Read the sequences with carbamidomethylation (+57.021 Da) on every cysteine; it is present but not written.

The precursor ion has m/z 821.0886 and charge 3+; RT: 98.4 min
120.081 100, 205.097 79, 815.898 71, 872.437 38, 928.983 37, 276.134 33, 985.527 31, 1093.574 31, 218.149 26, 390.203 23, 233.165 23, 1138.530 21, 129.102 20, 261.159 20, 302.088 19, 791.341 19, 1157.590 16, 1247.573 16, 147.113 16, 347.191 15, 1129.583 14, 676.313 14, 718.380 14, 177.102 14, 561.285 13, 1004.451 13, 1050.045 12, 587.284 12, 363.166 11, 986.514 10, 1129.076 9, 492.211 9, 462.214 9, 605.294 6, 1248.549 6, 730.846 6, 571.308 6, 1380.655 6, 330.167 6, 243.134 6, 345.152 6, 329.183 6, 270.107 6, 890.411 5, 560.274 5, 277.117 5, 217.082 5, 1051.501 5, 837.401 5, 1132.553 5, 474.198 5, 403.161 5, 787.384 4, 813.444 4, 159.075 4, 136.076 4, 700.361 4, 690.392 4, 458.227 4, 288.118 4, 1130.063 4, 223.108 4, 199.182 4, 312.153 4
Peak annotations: y1 at 147.113, y2 at 218.149, y3 at 347.191, y4 at 462.214, y5 at 561.285, y6 at 676.313, y7 at 791.341, y8 at 890.411, y9 at 1004.451, y10 at 1132.553, y11 at 1247.573, y13^2+ at 730.846, y14^2+ at 787.384, y15^2+ at 815.898, y16^2+ at 872.437, y17^2+ at 928.983, y18^2+ at 985.527, y19^2+ at 1050.045, y21^2+ at 1129.076, y22^2+ at 1157.590, b2 at 205.097, b3 at 276.134, b4 at 363.166, b5 at 492.211, b6 at 605.294, b7 at 718.380, y1-H2O at 129.102, y3-H2O at 329.183, y3-NH3 at 330.167, b4-H2O at 345.152, b5-H2O at 474.198, b6-H2O at 587.284, b7-H2O at 700.361, b8-H2O at 813.444, a2 at 177.102, internal AS at 159.075, internal SE at 217.082, internal EL at 243.134, internal ASE-H2O at 270.107, internal ASE at 288.118, F immonium at 120.081, y21^2+ M+1 at 1129.583
Suggested sequence: FGASELLLGLNVDKNVDDVDEAK
Conf.: 99%
Molecular formula: C107H173N27O39
Calculated monoisotopic mass: 2460.2384 Da
Precursor mass error: +2.3 ppm
Neutral mass: 2460.244 Da
Residues whose order the peaks leave open: N11-V12
Probable co-eluting peptide: IFEISDVVM(+15.99)LDESK (2+), giving b2 at 261.159, b3 at 390.203, y7 at 837.401, y9 at 1051.501, y10 at 1138.530, y12 at 1380.655

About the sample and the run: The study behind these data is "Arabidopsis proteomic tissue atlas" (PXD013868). The sample derives from Arabidopsis thaliana. Conditions of this sample: strain: Columbia-0; genotype: wild type. Protein cleavage by trypsin. Tandem mass spectra were obtained on Q Exactive HF by means of HCD fragmentation.